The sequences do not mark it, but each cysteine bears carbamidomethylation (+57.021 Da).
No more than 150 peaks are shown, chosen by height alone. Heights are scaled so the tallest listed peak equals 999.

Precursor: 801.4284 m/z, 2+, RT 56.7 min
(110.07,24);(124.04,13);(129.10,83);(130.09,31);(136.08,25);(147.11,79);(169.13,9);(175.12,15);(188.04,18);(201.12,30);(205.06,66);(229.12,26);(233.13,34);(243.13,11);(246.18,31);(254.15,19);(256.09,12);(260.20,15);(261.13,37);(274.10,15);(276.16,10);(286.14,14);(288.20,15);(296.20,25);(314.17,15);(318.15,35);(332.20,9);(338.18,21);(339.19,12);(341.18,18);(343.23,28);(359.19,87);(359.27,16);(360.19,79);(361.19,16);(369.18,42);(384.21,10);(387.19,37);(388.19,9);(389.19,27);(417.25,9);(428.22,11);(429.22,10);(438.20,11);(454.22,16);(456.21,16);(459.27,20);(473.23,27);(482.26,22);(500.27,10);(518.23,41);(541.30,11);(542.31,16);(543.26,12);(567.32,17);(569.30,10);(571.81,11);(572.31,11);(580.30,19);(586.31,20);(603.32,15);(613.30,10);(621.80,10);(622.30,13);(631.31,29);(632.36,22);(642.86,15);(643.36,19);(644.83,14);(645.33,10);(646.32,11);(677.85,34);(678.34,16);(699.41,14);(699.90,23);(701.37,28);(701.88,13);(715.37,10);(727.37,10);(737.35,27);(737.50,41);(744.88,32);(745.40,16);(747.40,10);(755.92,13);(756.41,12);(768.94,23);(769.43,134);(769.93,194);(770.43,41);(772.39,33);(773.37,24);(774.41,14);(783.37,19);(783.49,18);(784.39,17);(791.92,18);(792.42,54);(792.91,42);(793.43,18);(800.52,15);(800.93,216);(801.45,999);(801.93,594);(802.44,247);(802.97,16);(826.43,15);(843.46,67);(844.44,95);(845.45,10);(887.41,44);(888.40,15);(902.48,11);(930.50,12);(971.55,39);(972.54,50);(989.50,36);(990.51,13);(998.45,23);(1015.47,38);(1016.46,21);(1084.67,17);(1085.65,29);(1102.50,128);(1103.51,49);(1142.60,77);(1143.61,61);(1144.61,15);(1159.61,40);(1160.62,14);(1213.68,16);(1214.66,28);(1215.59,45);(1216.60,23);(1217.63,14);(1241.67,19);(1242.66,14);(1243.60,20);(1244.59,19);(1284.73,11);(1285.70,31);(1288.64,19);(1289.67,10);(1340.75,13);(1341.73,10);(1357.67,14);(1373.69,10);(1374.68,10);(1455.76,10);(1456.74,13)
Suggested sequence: GM(ox)IAEIKPNGTDIVK
Conf.: 0.99
Mass error: -4.5 ppm
Intensity explained: 21%
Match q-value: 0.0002
Measured neutral mass: 1600.842 Da
What each peak is: 147.11 [y1], 246.18 [y2], 359.27 [y3], 632.36 [y6], 843.46 [y8], 971.55 [y9], 1213.68 [y11], 1284.73 [y12], 642.86 [y12^2+], 699.41 [y13^2+], 205.06 [b2], 318.15 [b3], 389.19 [b4], 518.23 [b5], 631.31 [b6], 1243.60 [b12], 622.30 [b12^2+], 1455.76 [b14], 129.10 [y1-18], 130.09 [y1-17], 826.43 [y8-17], 254.15 [b3-64], 613.30 [b6-18], 769.43 [precursor-64^2+], 792.42 [precursor-18^2+], 792.91 [precursor-17^2+], 256.09 [int(GTD-18)], 274.10 [int(GTD)], 314.17 [int(IAE)], 643.36 [y12^2+ M+1], 769.93 [precursor-64^2+ M+1], 770.43 [precursor-64^2+ M+2]
Looks chimeric with: LDGTLSQDGELNPDK [z=2] - 229.12 [b2], 286.14 [b3], 359.19 [y3], 387.19 [b4], 473.23 [y4], 500.27 [b5], 586.31 [y5], 772.39 [y7], 887.41 [b9], 1015.47 [y9], 1102.50 [y10], 1215.59 [y11]

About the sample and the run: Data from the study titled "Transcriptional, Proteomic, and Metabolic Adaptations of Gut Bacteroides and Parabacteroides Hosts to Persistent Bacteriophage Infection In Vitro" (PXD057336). Digestion: trypsin. Instrument and fragmentation method: Orbitrap Exploris 480, HCD.